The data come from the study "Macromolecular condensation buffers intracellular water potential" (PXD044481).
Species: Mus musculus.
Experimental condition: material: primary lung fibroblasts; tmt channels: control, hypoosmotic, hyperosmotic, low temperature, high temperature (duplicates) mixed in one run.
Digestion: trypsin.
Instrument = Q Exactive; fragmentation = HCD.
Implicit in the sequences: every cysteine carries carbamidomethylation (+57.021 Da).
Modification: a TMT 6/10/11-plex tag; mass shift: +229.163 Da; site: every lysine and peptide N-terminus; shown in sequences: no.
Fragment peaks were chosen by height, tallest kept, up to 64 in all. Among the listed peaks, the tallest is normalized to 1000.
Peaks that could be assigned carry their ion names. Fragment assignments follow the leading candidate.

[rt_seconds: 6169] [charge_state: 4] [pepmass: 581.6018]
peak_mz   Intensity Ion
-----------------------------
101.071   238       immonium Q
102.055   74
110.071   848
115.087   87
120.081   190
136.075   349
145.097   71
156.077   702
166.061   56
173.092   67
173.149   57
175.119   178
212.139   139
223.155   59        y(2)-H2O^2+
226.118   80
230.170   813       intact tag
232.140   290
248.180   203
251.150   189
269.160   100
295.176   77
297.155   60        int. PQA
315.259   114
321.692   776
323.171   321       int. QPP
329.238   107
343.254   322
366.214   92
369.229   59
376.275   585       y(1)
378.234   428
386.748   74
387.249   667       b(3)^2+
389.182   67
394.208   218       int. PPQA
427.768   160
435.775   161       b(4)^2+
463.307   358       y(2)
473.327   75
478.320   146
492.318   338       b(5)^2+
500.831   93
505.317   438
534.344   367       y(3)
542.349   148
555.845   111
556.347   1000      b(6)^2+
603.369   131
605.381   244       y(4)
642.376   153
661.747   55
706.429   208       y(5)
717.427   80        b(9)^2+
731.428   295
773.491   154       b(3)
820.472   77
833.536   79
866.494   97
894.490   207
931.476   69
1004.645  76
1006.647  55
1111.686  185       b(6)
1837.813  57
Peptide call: KADPLQPPQALTAASK
Confidence: confident
Alternatives: nothing close
Modifications: only the fixed ones; Elemental formula: C96[13C]12H182N23[15N]3O29; Monoisotopic mass: 2322.3880 Da; Backbone bonds with an ion: 10 of 15; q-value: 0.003; Order not shown by the fragments: K1-D3, P7-Q9, A10-L11